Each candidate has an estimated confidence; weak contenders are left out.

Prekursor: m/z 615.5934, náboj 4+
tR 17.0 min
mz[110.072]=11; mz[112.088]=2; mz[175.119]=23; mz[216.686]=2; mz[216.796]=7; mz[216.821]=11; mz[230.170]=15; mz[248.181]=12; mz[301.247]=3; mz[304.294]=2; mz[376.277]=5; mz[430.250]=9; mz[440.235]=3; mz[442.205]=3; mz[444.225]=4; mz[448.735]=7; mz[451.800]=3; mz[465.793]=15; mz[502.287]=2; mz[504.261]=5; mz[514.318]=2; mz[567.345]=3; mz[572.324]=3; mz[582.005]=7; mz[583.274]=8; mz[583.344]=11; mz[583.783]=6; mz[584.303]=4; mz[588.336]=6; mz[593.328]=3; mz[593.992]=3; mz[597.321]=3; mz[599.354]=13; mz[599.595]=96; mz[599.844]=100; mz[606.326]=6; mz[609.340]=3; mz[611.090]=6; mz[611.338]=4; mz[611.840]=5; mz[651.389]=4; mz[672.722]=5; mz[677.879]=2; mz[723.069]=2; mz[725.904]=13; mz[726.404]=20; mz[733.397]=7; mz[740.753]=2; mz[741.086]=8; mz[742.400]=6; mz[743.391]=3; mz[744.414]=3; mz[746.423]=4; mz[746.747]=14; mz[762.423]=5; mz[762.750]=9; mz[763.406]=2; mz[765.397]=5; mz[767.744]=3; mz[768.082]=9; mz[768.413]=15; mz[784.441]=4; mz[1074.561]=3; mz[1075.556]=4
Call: (+229.16)-SQQK(+229.16)PPQGM(+15.99)AMK(+229.16)PGDR - 70%; else (+229.16)-SQQK(+229.16)PPQGMAM(+15.99)K(+229.16)PGDR - 15%
From protein: Phosphoacetylglucosamine mutase (Pgm3, A6I1U8) | Organism: Rattus norvegicus | Measured neutral mass: 2458.344 Da
Annotated peaks (top candidate):
mz[110.072]=11 "unknown"; mz[112.088]=2 "imm. R-NH3"; mz[175.119]=23 "y1"; mz[216.686]=2 "unknown"; mz[216.796]=7 "unknown"; mz[216.821]=11 "unknown"; mz[230.170]=15 "intact tag"; mz[248.181]=12 "unknown"; mz[301.247]=3 "unknown"; mz[304.294]=2 "unknown"; mz[376.277]=5 "unknown"; mz[430.250]=9 "unknown"; mz[440.235]=3 "unknown"; mz[442.205]=3 "unknown"; mz[444.225]=4 "y4"; mz[448.735]=7 "unknown"; mz[451.800]=3 "unknown"; mz[465.793]=15 "b4 2+"; mz[502.287]=2 "y7 2+"; mz[504.261]=5 "unknown"; mz[514.318]=2 "b5 2+"; mz[567.345]=3 "unknown"; mz[572.324]=3 "unknown"; mz[582.005]=7 "unknown"; mz[583.274]=8 "unknown"; mz[583.344]=11 "unknown"; mz[583.783]=6 "unknown"; mz[584.303]=4 "unknown"; mz[588.336]=6 "unknown"; mz[593.328]=3 "unknown"; mz[593.992]=3 "unknown"; mz[597.321]=3 "unknown"; mz[599.354]=13 "unknown"; mz[599.595]=96 "p-CH4SO 4+"; mz[599.844]=100 "p-CH4SO 4+ M+1"; mz[606.326]=6 "unknown"; mz[609.340]=3 "unknown"; mz[611.090]=6 "p-H2O 4+"; mz[611.338]=4 "p-NH3 4+"; mz[611.840]=5 "unknown"; mz[651.389]=4 "unknown"; mz[672.722]=5 "b12 3+"; mz[677.879]=2 "unknown"; mz[723.069]=2 "unknown"; mz[725.904]=13 "unknown"; mz[726.404]=20 "unknown"; mz[733.397]=7 "y12-CH4SO 2+"; mz[740.753]=2 "unknown"; mz[741.086]=8 "unknown"; mz[742.400]=6 "unknown"; mz[743.391]=3 "unknown"; mz[744.414]=3 "unknown"; mz[746.423]=4 "unknown"; mz[746.747]=14 "unknown"; mz[762.423]=5 "b15 3+"; mz[762.750]=9 "b15 3+ M+1"; mz[763.406]=2 "unknown"; mz[765.397]=5 "y12 2+"; mz[767.744]=3 "unknown"; mz[768.082]=9 "unknown"; mz[768.413]=15 "unknown"; mz[784.441]=4 "y5-NH3"; mz[1074.561]=3 "unknown"; mz[1075.556]=4 "unknown"

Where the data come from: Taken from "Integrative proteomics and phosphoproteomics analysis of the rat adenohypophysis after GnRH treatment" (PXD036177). Sample from Rattus norvegicus. The sample: material: adenohypophysis; multiplexed conditions: negative control and GnRH (gonadorelin) treated. Cleaved with trypsin. The measurements used Q Exactive HF as the mass spectrometer and HCD for fragmentation.